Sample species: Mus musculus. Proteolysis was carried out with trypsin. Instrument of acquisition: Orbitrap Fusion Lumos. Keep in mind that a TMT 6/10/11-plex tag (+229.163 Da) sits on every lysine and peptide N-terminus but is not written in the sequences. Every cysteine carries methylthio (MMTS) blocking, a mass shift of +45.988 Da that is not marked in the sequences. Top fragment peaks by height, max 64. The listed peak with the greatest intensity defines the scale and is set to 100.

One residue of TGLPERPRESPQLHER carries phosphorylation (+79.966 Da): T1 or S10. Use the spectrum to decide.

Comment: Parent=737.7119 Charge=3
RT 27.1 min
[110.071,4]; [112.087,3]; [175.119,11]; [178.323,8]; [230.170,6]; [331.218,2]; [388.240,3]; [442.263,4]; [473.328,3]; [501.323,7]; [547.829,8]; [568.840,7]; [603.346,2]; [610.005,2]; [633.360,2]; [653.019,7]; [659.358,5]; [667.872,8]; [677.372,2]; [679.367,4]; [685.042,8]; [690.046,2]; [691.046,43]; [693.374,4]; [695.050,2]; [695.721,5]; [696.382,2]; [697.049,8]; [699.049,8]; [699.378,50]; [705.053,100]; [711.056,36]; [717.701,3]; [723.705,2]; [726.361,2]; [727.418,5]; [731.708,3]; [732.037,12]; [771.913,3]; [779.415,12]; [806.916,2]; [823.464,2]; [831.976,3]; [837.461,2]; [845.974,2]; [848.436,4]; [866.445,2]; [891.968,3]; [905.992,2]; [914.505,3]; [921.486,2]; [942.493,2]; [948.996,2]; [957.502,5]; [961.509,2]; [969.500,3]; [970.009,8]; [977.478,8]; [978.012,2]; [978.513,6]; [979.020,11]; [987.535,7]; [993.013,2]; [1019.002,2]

The peptide is TGLPERPRES(+79.97)PQLHER, with the modification on S10. There is a fit between b3+ at 501.323, b8++ at 568.840 and b5+ at 727.418 and S10, and none between b3+ at 501.323, b8++ at 568.840 and b5+ at 727.418 and T1.

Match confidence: almost certain
Assigned peaks: 175.119 y1+; 779.415 y6+; 331.218 b1+; 388.240 b2+; 501.323 b3+; 727.418 b5+; 442.263 b6++; 568.840 b8++; 633.360 b9++; 1019.002 b15++; 848.436 y7-H3PO4+; 977.478 y8-H3PO4+; 806.916 y13-H3PO4++; 891.968 y15-H3PO4++; 667.872 b10-H3PO4++; 473.328 a3+; 705.053 parent-H3PO4+++; 731.708 parent-H2O+++; 732.037 parent-NH3+++; 110.071 immonium H; 112.087 immonium R-NH3; 230.170 cleaved tag